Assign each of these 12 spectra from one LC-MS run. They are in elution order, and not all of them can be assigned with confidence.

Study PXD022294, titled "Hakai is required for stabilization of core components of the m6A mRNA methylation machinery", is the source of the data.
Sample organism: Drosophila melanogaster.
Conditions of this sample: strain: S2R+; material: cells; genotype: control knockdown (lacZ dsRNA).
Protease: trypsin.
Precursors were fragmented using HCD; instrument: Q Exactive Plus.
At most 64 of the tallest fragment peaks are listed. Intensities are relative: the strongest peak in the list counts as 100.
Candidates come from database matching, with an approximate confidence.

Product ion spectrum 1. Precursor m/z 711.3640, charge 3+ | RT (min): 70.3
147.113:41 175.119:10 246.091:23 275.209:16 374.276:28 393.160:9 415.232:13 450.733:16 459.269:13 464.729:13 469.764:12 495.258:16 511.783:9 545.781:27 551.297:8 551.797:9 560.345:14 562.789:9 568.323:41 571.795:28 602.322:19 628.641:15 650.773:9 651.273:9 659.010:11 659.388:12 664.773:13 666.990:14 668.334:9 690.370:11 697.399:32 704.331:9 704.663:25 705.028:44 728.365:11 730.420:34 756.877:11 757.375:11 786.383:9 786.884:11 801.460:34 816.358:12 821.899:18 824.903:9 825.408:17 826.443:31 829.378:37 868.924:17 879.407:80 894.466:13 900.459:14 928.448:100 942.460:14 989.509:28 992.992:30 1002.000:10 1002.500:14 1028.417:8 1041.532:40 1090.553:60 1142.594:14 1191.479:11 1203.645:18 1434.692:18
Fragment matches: 147.113 [y1 +K], 275.209 [y2 +K], 374.276 [y3 +V], 560.345 [y5 +AD], 697.399 [y6 +H], 826.443 [y7 +E], 989.509 [y8 +Y], 495.258 [y8++], 1090.553 [y9 +T], 545.781 [y9++], 1203.645 [y10 +I], 602.322 [y10++], 829.378 [b8], 928.448 [b9 +V], 464.729 [b9++], 1041.532 [b10 +I], 1142.594 [b11 +T], 571.795 [b11++], 1434.692 [b13 +YE], 786.383 [b14++ +H], 821.899 [b15++ +A], 879.407 [b16++ +D], 992.992 [b18++ +VK], 562.789 [b11-H2O++], 900.459 [a9], 705.028 [prec-H2O+++], 786.884 [b14++ isotope]
Peptide call: SQDRVEGGVITYEHADVKK at M+1 (secure)
Chemical formula: C91H147N27O32
Theoretical neutral mass: 2130.0705 Da
Observed mass: 2131.070 Da (M+1 peak)
Order taken from the database: S1-G8

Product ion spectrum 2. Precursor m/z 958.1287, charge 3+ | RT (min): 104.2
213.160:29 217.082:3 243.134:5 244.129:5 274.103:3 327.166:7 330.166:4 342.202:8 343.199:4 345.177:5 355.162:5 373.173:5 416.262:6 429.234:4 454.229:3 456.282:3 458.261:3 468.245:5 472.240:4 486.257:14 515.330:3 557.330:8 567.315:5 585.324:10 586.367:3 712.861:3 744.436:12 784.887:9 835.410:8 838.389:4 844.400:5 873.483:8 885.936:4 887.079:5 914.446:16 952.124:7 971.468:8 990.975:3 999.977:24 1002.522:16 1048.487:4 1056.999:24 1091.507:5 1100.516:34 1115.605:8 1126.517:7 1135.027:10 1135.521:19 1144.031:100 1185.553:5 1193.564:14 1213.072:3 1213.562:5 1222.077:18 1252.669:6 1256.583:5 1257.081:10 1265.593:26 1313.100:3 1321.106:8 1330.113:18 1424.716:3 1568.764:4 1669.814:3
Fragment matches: 416.262 [y3 +QLR], 515.330 [y4 +V], 586.367 [y5 +A], 744.436 [y7 +GT], 873.483 [y8 +E], 1002.522 [y9 +E], 1115.605 [y10 +I], 1252.669 [y11 +H], 1424.716 [y13 +GD], 712.861 [y13++], 1568.764 [y15 +GS], 784.887 [y15++], 1669.814 [y16 +T], 835.410 [y16++], 885.936 [y17++ +T], 914.446 [y18++ +G], 971.468 [y19++ +N], 999.977 [y20++ +G], 1056.999 [y21++ +N], 1100.516 [y22++ +S], 1144.031 [y23++ +S], 1193.564 [y24++ +V], 1222.077 [y25++ +G], 1265.593 [y26++ +S], 1330.113 [y27++ +E], 887.079 [y27+++], 213.160 [b2 +VL], 342.202 [b3 +E], 429.234 [b4 +S], 486.257 [b5 +G], 585.324 [b6 +V], 990.975 [y20-H2O++], 1048.487 [y21-NH3++], 1091.507 [y22-H2O++], 1135.027 [y23-H2O++], 1135.521 [y23-NH3++], 1213.072 [y25-H2O++], 1213.562 [y25-NH3++], 1256.583 [y26-H2O++], 1257.081 [y26-NH3++], 1321.106 [y27-H2O++], 468.245 [b5-H2O], 567.315 [b6-H2O], 458.261 [a5], 557.330 [a6], 952.124 [prec-NH3+++], 217.082 [ES internal], 243.134 [LE internal], 244.129 [SGV internal], 274.103 [ESG internal], 330.166 [LES internal], 373.173 [ESGV internal]
Peptide call: VLESGVSSNGNGTTGSGDHIEEGTAVQLR at M+1 (secure)
Chemical formula: C116H191N37O48
Theoretical neutral mass: 2870.3642 Da
Protein's organism: Drosophila melanogaster
Observed mass: 2871.364 Da (M+1 peak)
Order taken from the database: V1-L2, G15-S16, G17-D18, G23-T24, Q27-R29

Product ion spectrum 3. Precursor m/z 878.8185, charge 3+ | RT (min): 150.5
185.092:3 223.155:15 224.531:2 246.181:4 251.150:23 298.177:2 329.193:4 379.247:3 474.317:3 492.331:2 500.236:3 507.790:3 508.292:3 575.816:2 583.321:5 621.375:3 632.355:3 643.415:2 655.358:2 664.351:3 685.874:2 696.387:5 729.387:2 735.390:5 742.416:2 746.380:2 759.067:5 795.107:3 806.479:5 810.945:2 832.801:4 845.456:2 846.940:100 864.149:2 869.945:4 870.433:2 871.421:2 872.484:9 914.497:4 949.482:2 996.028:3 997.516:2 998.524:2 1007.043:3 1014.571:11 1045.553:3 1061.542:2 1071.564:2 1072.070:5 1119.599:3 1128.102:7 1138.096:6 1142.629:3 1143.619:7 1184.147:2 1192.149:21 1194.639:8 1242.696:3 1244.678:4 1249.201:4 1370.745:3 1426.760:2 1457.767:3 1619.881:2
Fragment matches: 246.181 [y2 +VK], 643.415 [y6], 806.479 [y7 +Y], 1014.571 [y9 +HA], 507.790 [y9++], 1143.619 [y10 +E], 1242.696 [y11 +V], 1370.745 [y12 +Q], 685.874 [y12++], 742.416 [y13++ +L], 1007.043 [y18++], 1071.564 [y19++ +E], 1128.102 [y20++ +L], 1192.149 [y21++ +K], 795.107 [y21+++], 832.801 [y22+++ +L], 251.150 [b2 +HL], 379.247 [b3 +K], 492.331 [b4 +L], 621.375 [b5 +E], 575.816 [b10++], 632.355 [b11++ +L], 696.387 [b12++ +Q], 1619.881 [b14 +VE], 914.497 [b16++ +HA], 996.028 [b17++ +Y], 1045.553 [b18++ +V], 1138.096 [b20++ +NA], 1194.639 [b21++ +L], 998.524 [y18-NH3++], 1119.599 [y20-NH3++], 474.317 [b4-H2O], 223.155 [a2], 872.484 [prec-H2O+++], 508.292 [y9++ isotope], 1072.070 [y19++ isotope]
Peptide call: HLKLETQQATLQVEHAYVNALVK at M+1 (secure)
Chemical formula: C118H193N33O35
Theoretical neutral mass: 2632.4337 Da
Observed mass: 2633.434 Da (M+1 peak)
Order taken from the database: T6-T10, H15-A16, N19-A20, V22-K23

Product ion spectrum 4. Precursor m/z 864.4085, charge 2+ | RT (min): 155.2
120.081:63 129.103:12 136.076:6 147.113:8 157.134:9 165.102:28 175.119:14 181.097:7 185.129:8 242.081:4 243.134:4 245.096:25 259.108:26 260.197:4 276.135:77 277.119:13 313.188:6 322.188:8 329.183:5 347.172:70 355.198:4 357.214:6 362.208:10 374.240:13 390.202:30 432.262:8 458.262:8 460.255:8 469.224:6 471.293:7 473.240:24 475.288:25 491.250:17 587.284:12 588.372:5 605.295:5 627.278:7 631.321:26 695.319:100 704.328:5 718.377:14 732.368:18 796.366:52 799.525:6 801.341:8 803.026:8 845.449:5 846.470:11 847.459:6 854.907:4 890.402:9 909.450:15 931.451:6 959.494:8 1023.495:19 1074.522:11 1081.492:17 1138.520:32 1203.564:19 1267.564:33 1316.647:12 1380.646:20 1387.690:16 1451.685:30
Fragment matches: 175.119 [y1 +R], 322.188 [y2 +F], 469.224 [y3 +M(+15.99)], 695.319 [y5 +PE], 796.366 [y6 +T], 909.450 [y7 +L], 1023.495 [y8 +N], 1138.520 [y9 +D], 1267.564 [y10 +E], 1380.646 [y11 +L], 1451.685 [y12 +A], 276.135 [b2 +FQ], 347.172 [b3 +A], 460.255 [b4 +L], 704.328 [b6 +ED], 931.451 [b8 +NL], 631.321 [y5-CH4SO], 732.368 [y6-CH4SO], 845.449 [y7-CH4SO], 959.494 [y8-CH4SO], 1074.522 [y9-CH4SO], 1203.564 [y10-CH4SO], 1316.647 [y11-CH4SO], 1387.690 [y12-CH4SO], 259.108 [b2-NH3], 801.341 [b7-NH3], 432.262 [a4], 854.907 [prec-H2O++], 157.134 [AL-CO internal], 185.129 [AL internal], 243.134 [LE internal], 313.188 [QAL internal], 329.183 [NLT internal], 120.081 [imm. F]
Peptide call: FQALEDNLTPEM(+15.99)FR at M+1 (secure)
Chemical formula: C76H115N19O25S
Theoretical neutral mass: 1725.8032 Da
Protein's organism: Drosophila melanogaster
Observed mass: 1726.802 Da (M+1 peak)
Order taken from the database: F1-Q2, P10-E11

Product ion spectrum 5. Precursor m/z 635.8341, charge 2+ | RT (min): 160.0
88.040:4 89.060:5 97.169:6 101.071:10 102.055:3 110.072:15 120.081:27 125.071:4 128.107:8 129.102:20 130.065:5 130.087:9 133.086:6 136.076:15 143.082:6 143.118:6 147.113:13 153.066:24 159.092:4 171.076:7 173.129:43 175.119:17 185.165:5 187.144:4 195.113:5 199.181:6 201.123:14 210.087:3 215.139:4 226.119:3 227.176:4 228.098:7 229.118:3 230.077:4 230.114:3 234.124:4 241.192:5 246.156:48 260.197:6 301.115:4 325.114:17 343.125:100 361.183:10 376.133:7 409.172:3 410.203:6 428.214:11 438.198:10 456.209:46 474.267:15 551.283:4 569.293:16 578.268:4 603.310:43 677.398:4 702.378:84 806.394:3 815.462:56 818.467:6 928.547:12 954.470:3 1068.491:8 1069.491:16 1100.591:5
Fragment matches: 175.119 [y1 +R], 246.156 [y2 +A], 361.183 [y3 +D], 474.267 [y4 +L], 603.310 [y5 +E], 702.378 [y6 +V], 815.462 [y7 +L], 928.547 [y8 +L], 1100.591 [y10 +GD], 171.076 [b2 +(+42.01)-AG], 228.098 [b3 +G], 343.125 [b4 +D], 456.209 [b5 +L], 569.293 [b6 +L], 153.066 [b2-H2O], 210.087 [b3-H2O], 325.114 [b4-H2O], 438.198 [b5-H2O], 551.283 [b6-H2O], 143.082 [a2], 428.214 [a5], 199.181 [LL-CO internal], 201.123 [DL-CO internal], 227.176 [LL internal], 229.118 [DL internal], 230.077 [GGD internal], 88.040 [imm. D], 102.055 [imm. E]
Peptide call: (+42.01)-AGGDLLVELDAR (favoured)
Observed mass: 1269.654 Da

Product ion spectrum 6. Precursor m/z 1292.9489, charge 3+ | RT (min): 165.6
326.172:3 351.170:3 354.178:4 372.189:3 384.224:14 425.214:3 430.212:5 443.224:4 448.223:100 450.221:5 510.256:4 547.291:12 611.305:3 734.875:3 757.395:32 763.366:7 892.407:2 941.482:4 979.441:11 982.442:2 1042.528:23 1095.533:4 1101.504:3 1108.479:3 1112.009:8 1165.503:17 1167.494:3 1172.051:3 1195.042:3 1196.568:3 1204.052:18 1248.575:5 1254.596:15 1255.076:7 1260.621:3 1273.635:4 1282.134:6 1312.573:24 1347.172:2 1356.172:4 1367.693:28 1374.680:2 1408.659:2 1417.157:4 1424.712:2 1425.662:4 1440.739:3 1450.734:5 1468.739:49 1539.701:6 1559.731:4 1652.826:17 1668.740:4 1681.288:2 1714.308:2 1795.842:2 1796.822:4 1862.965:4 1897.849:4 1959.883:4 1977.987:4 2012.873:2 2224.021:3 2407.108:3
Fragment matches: 351.170 [y3 +M(+15.99)GK], 448.223 [y4 +P], 547.291 [y5 +V], 763.366 [y7 +SE], 892.407 [y8 +E], 979.441 [y9 +S], 1108.479 [y10 +E], 1165.503 [y11 +G], 1312.573 [y12 +F], 1425.662 [y13 +I], 1539.701 [y14 +N], 1668.740 [y15 +E], 1897.849 [y17 +TQ], 2012.873 [y18 +D], 1112.009 [y20++ +PL], 2407.108 [y22 +PS], 1204.052 [y22++], 1417.157 [y26++], 1559.731 [y29++ +PST], 1681.288 [y31++ +SR], 1795.842 [y34++ +SAA], 372.189 [b5], 443.224 [b6 +A], 757.395 [b9 +ASR], 941.482 [b11 +PS], 1042.528 [b12 +T], 1367.693 [b15 +PDI], 1468.739 [b16 +T], 734.875 [b16++], 1652.826 [b18 +PS], 1862.965 [b20 +PL], 1977.987 [b21 +D], 1282.134 [b26++], 1714.308 [b34++], 384.224 [y4-CH4SO], 430.212 [y4-H2O], 1101.504 [y11-CH4SO], 1248.575 [y12-CH4SO], 1172.051 [y22-CH4SO++], 1195.042 [y22-H2O++], 354.178 [b5-H2O], 425.214 [b6-H2O], 1450.734 [b16-H2O], 1095.533 [b23-NH3++], 1440.739 [a16], 326.172 [PDI internal], 510.256 [PSPLD internal], 611.305 [PSTPDI internal]
Peptide call: AAAASAASRPSTPDITPSPLDTQENIFGESESEVPM(+15.99)GK at M+2 (secure)
Chemical formula: C163H260N44O63S
Theoretical neutral mass: 3873.8215 Da
Protein's organism: Drosophila melanogaster
Observed mass: 3875.825 Da (M+2 peak)
Order taken from the database: S8-R9, P10-S11, P13-I15, P17-S18, P19-L20, T22-Q23, S32-E33, M36-K38

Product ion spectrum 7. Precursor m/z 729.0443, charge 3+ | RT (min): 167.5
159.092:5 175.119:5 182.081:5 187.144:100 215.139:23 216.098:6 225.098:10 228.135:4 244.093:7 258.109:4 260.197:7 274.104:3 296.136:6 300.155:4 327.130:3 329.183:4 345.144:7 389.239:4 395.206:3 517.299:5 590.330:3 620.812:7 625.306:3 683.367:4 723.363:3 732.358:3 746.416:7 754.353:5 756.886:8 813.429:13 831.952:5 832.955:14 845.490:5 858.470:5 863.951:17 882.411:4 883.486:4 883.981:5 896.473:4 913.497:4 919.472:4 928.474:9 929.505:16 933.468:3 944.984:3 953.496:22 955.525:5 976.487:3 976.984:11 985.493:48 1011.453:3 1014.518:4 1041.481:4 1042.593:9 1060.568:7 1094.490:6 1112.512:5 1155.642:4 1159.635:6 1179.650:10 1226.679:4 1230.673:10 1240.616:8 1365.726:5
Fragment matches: 260.197 [y2 +LK], 389.239 [y3 +E], 517.299 [y4 +Q], 858.470 [y7 +NQV], 929.505 [y8 +A], 1042.593 [y9 +I], 1179.650 [y10 +H], 590.330 [y10++], 1365.726 [y11 +W], 683.367 [y11++], 756.886 [y12++ +M(+15.99)], 813.429 [y13++ +L], 863.951 [y14++ +T], 928.474 [y15++ +E], 985.493 [y16++ +N], 215.139 [b2 +TL], 329.183 [b3 +N], 831.952 [y14-CH4SO++], 896.473 [y15-CH4SO++], 919.472 [y15-H2O++], 953.496 [y16-CH4SO++], 976.487 [y16-H2O++], 976.984 [y16-NH3++], 187.144 [a2], 216.098 [NE-CO internal], 228.135 [LN internal], 244.093 [NE internal], 258.109 [QE internal], 159.092 [imm. W]
Peptide call: TLNETLM(+15.99)WHIANQVQELK at M+1 (secure)
Chemical formula: C96H154N26O30S
Theoretical neutral mass: 2183.1045 Da
Protein's organism: Drosophila melanogaster
Observed mass: 2184.111 Da (M+1 peak)
Order taken from the database: T1-L2, N12-V14, L17-K18

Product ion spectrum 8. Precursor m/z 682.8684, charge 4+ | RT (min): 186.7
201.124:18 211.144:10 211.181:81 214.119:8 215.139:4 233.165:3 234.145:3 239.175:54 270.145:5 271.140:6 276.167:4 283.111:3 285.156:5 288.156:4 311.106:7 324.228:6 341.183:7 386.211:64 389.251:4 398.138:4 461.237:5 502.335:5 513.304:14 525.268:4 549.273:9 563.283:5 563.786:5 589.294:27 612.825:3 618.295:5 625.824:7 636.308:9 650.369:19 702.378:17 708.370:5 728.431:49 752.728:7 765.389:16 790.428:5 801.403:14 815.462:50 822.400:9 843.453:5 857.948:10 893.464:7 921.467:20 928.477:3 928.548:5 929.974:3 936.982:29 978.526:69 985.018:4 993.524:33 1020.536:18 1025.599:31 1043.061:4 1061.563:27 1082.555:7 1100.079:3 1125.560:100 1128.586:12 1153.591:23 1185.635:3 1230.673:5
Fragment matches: 234.145 [y2 +SK], 765.389 [y6], 708.370 [y12++], 801.403 [y14++ +AD], 857.948 [y15++ +L], 893.464 [y16++ +A], 936.982 [y17++ +S], 993.524 [y18++ +I], 1043.061 [y19++ +V], 1100.079 [y20++ +N], 1128.586 [y21++ +G], 752.728 [y21+++], 790.428 [y22+++ +L], 201.124 [b2 +SL], 288.156 [b3 +S], 928.477 [y17-NH3++], 985.018 [y18-NH3++], 270.145 [b3-H2O], 341.183 [b4-H2O]
Peptide call: SLSALGNVISALADGNKTHIPYRDSK at M+1 (secure)
Chemical formula: C118H195N35O39
Theoretical neutral mass: 2726.4351 Da
Observed mass: 2727.444 Da (M+1 peak)
Order taken from the database: S1-L2, A13-D14, G15-I20, P21-D24, S25-K26

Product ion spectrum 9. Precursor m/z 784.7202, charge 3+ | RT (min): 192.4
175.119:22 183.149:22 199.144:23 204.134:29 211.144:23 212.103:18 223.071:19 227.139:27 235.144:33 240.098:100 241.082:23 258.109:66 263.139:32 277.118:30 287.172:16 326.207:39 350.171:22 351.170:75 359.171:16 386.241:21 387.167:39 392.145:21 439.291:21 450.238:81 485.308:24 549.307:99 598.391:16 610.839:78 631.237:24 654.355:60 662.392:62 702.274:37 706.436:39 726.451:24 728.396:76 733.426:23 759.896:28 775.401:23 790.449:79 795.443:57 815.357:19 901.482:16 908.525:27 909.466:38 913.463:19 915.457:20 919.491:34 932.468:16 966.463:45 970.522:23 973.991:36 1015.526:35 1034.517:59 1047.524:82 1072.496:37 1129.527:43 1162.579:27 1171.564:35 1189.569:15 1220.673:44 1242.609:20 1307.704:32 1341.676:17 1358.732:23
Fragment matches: 204.134 [y2 +GK], 351.170 [y3 +M(+15.99)], 450.238 [y4 +V], 549.307 [y5 +V], 662.392 [y6 +I], 733.426 [y7 +A], 790.449 [y8 +G], 919.491 [y9 +E], 1034.517 [y10 +D], 1162.579 [y11 +Q], 759.896 [y14++ +KEV], 909.466 [y17++ +DAL], 973.991 [y18++ +E], 1047.524 [y19++ +F], 258.109 [b2 +EQ], 1189.569 [b10], 287.172 [y3-CH4SO], 386.241 [y4-CH4SO], 485.308 [y5-CH4SO], 598.391 [y6-CH4SO], 726.451 [y8-CH4SO], 901.482 [y9-H2O], 970.522 [y10-CH4SO], 1015.526 [y19-CH4SO++], 240.098 [b2-H2O], 241.082 [b2-NH3], 387.167 [b3-H2O], 631.237 [b5-H2O], 702.274 [b6-H2O], 815.357 [b7-H2O], 1072.496 [b9-H2O], 1171.564 [b10-H2O], 199.144 [VV internal], 277.118 [FE internal], 392.145 [FED internal]
Peptide call: EQFEDALKEVQDEGAIVVM(+15.99)GK at M+1 (secure)
Chemical formula: C101H163N25O37S
Theoretical neutral mass: 2350.1362 Da
Protein's organism: Drosophila melanogaster
Observed mass: 2351.139 Da (M+1 peak)
Order taken from the database: E1-Q2, D5-L7, K8-V10, G20-K21

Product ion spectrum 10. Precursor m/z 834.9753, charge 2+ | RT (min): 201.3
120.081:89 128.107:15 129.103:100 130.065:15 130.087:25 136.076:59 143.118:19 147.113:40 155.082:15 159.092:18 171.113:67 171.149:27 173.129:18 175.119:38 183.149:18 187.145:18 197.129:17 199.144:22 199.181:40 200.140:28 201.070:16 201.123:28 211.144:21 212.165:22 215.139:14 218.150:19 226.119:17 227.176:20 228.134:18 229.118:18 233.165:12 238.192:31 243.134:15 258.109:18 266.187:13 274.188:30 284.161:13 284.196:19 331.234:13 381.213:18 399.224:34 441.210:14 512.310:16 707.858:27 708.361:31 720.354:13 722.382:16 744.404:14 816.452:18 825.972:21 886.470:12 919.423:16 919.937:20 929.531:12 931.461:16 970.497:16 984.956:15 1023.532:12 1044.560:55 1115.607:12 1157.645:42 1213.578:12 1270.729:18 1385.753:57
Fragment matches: 147.113 [y1 +K], 218.150 [y2 +A], 331.234 [y3 +L], 816.452 [y7], 929.531 [y8 +L], 1044.560 [y9 +D], 1157.645 [y10 +I], 1270.729 [y11 +I], 1385.753 [y12 +D], 284.196 [b2 +(+42.01)-IK], 399.224 [b3 +D], 512.310 [b4 +I], 129.103 [y1-H2O], 130.087 [y1-NH3], 200.140 [y2-H2O], 201.123 [y2-NH3], 266.187 [b2-H2O], 381.213 [b3-H2O], 128.107 [a1], 825.972 [prec-H2O++]
Peptide call: (+42.01)-IKDIIDLDEQILAK (probable) or IK(+42.01)DIIDLDEQILAK (outside chance)
Chemical formula: C75H129N17O25
Theoretical neutral mass: 1667.9346 Da
Observed mass: 1667.936 Da
Order taken from the database: I1-K2, D8-I11

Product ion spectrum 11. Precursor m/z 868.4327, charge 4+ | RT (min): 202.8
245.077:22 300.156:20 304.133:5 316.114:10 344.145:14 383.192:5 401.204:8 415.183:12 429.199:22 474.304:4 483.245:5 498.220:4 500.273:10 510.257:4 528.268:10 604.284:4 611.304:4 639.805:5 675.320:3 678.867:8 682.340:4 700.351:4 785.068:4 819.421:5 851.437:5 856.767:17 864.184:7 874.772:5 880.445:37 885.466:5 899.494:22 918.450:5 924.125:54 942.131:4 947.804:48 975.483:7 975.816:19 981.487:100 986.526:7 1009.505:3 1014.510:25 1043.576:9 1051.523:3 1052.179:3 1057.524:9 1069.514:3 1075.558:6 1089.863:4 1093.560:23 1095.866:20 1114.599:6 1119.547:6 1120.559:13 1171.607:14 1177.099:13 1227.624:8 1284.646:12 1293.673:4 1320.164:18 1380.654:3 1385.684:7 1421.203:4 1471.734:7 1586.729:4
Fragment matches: 474.304 [y4], 899.494 [y8], 986.526 [y9 +S], 1171.607 [y11 +GQ], 678.867 [y13++ +GK], 885.466 [y16++ +RQE], 1120.559 [y19++ +C(+125.05)EL], 1177.099 [y20++ +L], 785.068 [y20+++], 1227.624 [y21++ +T], 1284.646 [y22++ +N], 856.767 [y22+++], 1320.164 [y23++ +A], 880.445 [y23+++], 1385.684 [y24++ +M], 924.125 [y24+++], 1421.203 [y25++ +A], 947.804 [y25+++], 1471.734 [y26++ +T], 981.487 [y26+++], 1014.510 [y27+++ +V], 1057.524 [y28+++ +E], 1095.866 [y29+++ +D], 1119.547 [y30+++ +A], 300.156 [b3 +LAD], 429.199 [b4 +E], 528.268 [b5 +V], 700.351 [b7 +TA], 510.257 [b5-H2O], 611.304 [b6-H2O], 682.340 [b7-H2O], 401.204 [a4], 500.273 [a5], 245.077 [DE internal], 304.133 [TAM internal], 316.114 [ADE internal], 344.145 [DEV internal], 415.183 [ADEV internal]
Peptide call: LADEVTAMANTLC(+125.05)ELRQEGKGQSPQAESLVR at M+1 (secure)
Chemical formula: C144H241N43O52S2
Theoretical neutral mass: 3468.6977 Da
Protein's organism: Drosophila melanogaster
Observed mass: 3469.702 Da (M+1 peak)
Order taken from the database: C13-L15, R16-E18, G19-K20, G21-Q22, P24-E27, S28-R31

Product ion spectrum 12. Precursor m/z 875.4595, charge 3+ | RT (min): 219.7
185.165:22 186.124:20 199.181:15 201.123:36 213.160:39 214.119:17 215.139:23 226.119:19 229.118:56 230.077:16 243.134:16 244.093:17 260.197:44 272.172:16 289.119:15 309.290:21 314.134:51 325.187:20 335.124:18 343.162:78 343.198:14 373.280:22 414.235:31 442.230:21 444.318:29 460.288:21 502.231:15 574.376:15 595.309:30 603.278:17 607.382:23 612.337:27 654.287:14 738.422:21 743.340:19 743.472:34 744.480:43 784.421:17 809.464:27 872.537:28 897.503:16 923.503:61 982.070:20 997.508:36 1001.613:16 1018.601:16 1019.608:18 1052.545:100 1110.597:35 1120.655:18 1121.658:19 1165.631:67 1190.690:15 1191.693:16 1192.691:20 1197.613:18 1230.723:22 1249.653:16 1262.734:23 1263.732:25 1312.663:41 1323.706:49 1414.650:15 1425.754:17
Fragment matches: 260.197 [y2 +LK], 373.280 [y3 +I], 444.318 [y4 +A], 607.382 [y5 +Y], 738.422 [y6 +M], 809.464 [y7 +A], 923.503 [y8 +N], 1052.545 [y9 +E], 1165.631 [y10 +I], 1312.663 [y11 +M(+15.99)], 1425.754 [y12 +L], 229.118 [b2 +VE], 343.162 [b3 +N], 442.230 [b4 +V], 612.337 [b6 +GL], 784.421 [b8 +TA], 897.503 [b9 +I], 1197.613 [b12 +NDA], 997.508 [y18-NH3++], 595.309 [b6-NH3], 201.123 [a2], 414.235 [a4], 186.124 [NV-CO internal], 214.119 [NV internal], 215.139 [LT internal], 230.077 [ND internal], 243.134 [IE internal], 244.093 [EN internal], 343.198 [GLTA internal]
Peptide call: VENVGLTAINDALM(+15.99)IENAMYAILK at M+2 (secure)
Chemical formula: C115H192N28O37S2
Theoretical neutral mass: 2621.3445 Da
Protein's organism: Drosophila melanogaster
Observed mass: 2623.357 Da (M+2 peak)
Order taken from the database: V1-E2, G5-L6, T7-A8, N10-A12, L23-K24